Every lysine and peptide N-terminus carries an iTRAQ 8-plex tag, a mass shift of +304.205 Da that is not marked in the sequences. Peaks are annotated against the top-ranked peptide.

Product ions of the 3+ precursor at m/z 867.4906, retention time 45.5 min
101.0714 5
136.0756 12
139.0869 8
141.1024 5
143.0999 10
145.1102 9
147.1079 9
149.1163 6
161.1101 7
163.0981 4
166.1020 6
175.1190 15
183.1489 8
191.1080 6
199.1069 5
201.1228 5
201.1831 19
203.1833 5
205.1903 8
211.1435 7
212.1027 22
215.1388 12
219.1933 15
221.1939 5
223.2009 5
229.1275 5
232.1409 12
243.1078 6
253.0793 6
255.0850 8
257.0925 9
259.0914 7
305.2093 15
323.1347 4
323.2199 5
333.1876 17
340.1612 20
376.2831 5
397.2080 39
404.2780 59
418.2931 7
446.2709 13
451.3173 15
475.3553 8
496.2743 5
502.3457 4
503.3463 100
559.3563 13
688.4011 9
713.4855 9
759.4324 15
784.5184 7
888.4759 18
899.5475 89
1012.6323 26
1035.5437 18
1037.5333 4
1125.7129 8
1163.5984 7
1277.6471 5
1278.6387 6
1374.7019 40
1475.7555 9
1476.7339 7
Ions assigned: 175.1190 y1, 232.1409 y2, 333.1876 y3, 446.2709 y4, 559.3563 y5, 688.4011 y6, 759.4324 y7, 888.4759 y8, 1035.5437 y9, 1163.5984 y10, 1277.6471 y11, 1374.7019 y12, 1475.7555 y13, 404.2780 b1, 503.3463 b2, 713.4855 b4, 784.5184 b5, 899.5475 b6, 1012.6323 b7, 1125.7129 b8, 376.2831 a1, 475.3553 a2, 183.1489 internal PL-CO, 199.1069 internal TP, 211.1435 internal PL, 212.1027 internal PN, 215.1388 internal LT, 243.1078 internal NQ, 340.1612 internal PNQ, 397.2080 internal PLAD, 101.0714 imm(Q), 305.2093 tag ion
Interpretation: VVPLADILTPNQFEAELLTGR, very high, 99%
Modifications: only the fixed ones | Calculated mass: 2599.4528 Da | Bonds covered: 19 of 20 | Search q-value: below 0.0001 | Protein: Pyridoxal kinase (A0A3Q1ELX2) | Species: Acanthochromis polyacanthus | Precursor neutral mass: 2599.450 Da

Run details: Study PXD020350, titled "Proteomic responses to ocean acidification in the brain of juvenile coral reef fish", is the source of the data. Source species: Acanthochromis polyacanthus. For digestion, trypsin was used. The experiment used Q Exactive HF as its mass spectrometer.